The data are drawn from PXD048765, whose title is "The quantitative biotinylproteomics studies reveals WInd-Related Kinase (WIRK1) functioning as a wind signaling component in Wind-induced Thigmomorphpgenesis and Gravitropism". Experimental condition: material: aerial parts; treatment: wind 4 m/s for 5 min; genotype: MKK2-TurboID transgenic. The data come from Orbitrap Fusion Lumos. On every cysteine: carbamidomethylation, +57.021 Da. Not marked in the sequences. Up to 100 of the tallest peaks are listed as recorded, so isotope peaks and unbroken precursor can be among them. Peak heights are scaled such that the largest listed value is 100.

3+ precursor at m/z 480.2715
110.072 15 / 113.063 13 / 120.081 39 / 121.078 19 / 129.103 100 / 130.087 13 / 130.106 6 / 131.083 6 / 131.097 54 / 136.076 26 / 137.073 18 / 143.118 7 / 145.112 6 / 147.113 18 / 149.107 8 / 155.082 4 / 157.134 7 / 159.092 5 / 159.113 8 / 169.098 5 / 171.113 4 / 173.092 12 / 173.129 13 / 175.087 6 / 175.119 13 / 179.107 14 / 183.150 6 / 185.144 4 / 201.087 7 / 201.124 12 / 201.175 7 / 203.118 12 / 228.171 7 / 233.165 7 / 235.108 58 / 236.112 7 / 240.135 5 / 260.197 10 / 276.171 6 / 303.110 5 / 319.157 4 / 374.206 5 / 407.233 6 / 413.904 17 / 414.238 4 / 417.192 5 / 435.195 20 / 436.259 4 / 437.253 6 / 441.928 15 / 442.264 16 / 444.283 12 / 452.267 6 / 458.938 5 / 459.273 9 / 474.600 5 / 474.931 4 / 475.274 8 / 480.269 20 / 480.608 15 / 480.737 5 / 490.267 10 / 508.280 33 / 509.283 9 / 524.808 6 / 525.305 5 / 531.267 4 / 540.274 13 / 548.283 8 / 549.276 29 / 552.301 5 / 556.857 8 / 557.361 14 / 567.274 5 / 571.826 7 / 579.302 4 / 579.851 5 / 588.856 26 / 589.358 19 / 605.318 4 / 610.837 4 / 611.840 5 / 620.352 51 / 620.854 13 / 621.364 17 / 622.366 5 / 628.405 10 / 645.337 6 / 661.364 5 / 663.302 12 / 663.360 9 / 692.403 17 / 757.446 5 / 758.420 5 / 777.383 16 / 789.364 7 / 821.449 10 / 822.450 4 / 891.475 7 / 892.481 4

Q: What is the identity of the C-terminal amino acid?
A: Lysine, i.e. K.

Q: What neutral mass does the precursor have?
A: 1437.793 Da, found by subtracting 1.00728 from the m/z and multiplying the difference by 3.

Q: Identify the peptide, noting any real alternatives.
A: {"DFKVKEALTM(ox)LK": 0.99}

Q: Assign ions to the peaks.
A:
- y1, 147.113
- y2, 260.197
- y3, 407.233
- y4, 508.280
- y5, 621.364
- y6, 692.403
- y7, 821.449
- y8(2+), 475.274
- y9(2+), 524.808
- y10(2+), 588.856
- y11(3+), 441.928
- b4, 490.267
- b6(2+), 374.206
- y1-18, 129.103
- y1-17, 130.087
- y4-64, 444.283
- y5-64, 557.361
- y6-64, 628.405
- y7-64, 757.446
- y10-64(2+), 556.857
- y10-18(2+), 579.851
- a2, 235.108
- precursor-64(3+), 458.938
- precursor-17(3+), 474.600
- precursor(3+), 480.269
- internal KEAL, 442.264
- Imm-F, 120.081
- y1-18 isotope, 130.106
- a2 isotope, 236.112
- precursor-64(3+) isotope, 459.273
- precursor-17(3+) isotope, 474.931
- precursor(3+) isotope, 480.608
- y4 isotope, 509.283
- y9(2+) isotope, 525.305
- y10(2+) isotope, 589.358
- y5 isotope, 622.366
- y7 isotope, 822.450